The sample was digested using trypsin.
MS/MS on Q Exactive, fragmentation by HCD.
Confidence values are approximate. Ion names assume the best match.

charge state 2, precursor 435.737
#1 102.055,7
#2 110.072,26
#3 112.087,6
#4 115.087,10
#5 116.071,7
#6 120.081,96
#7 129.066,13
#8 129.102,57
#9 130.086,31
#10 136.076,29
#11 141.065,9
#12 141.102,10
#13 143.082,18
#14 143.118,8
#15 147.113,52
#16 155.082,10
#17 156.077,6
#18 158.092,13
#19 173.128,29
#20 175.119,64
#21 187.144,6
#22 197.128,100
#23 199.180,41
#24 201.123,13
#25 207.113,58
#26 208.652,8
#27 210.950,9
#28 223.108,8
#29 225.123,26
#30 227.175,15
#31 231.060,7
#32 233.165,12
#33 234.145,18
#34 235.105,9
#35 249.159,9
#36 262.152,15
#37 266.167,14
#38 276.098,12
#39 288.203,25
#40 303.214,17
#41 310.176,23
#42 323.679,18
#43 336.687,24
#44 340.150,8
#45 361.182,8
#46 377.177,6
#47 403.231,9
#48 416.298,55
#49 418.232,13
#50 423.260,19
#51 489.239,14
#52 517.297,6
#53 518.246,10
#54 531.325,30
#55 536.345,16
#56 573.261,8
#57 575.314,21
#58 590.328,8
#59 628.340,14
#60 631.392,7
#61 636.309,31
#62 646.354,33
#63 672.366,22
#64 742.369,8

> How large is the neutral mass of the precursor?
Neutral mass: 869.459 Da; formula: (m/z − 1.00728) × 2.

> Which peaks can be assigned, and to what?
y1 +K 147.113 | y2 +R 303.214 | y3 +L 416.298 | y4 +D 531.325 | y4 2+ 266.167 | y5 +D 646.354 | y5 2+ 323.679 | b2 +[Gln->pyro-Glu]-QL 225.123 | b3 +D 340.150 | y1-H2O 129.102 | y1-NH3 130.086 | y5-H2O 628.340 | b2-H2O 207.113 | a2 197.128 | immonium R-NH3 112.087

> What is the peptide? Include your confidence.
[Gln->pyro-Glu]-QLDDLRK 0.99

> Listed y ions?
y1, y2, y3, y4 and y5.

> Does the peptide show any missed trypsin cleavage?
The count is 1, after R6.

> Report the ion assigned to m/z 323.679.
The ion y5 2+ gives the peak at m/z 323.679; it corresponds to the last 5 residues (DDLRK), charge 2+.